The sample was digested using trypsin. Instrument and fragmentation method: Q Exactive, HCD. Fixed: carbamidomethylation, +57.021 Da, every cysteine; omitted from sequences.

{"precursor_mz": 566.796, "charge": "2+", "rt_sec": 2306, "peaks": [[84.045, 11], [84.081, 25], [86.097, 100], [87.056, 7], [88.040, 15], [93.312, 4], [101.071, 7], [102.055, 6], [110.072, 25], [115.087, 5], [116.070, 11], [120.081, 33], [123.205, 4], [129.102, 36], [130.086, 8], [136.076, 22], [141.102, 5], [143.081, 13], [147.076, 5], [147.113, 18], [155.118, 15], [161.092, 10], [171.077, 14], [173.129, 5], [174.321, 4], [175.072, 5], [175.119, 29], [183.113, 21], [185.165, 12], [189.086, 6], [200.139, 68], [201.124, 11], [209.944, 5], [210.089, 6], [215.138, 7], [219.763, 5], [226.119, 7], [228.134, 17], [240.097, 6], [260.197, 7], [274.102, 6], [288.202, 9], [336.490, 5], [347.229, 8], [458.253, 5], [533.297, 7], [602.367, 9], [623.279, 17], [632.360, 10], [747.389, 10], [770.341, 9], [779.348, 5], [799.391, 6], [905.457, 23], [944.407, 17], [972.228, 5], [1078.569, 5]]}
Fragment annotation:
147.113: y1 +K
260.197: y2 +I
347.229: y3 +S
533.297: y5 +GE
632.360: y6 +V
747.389: y7 +D
905.457: y9 +GT
228.134: b2 +NL
129.102: y1-H2O
130.086: y1-NH3
87.056: a1
200.139: a2
274.102: int. GTD
84.045: immonium E-H2O
84.081: immonium K-NH3
86.097: immonium L/I
88.040: immonium D
102.055: immonium E
Leading candidate: NLGTDVGESIK
Probability: 0.99
Other contenders: none found
Modifications: none
Molecular formula: C47H81N13O19
Bond coverage: 7 of 10
Precursor neutral mass: 1131.577 Da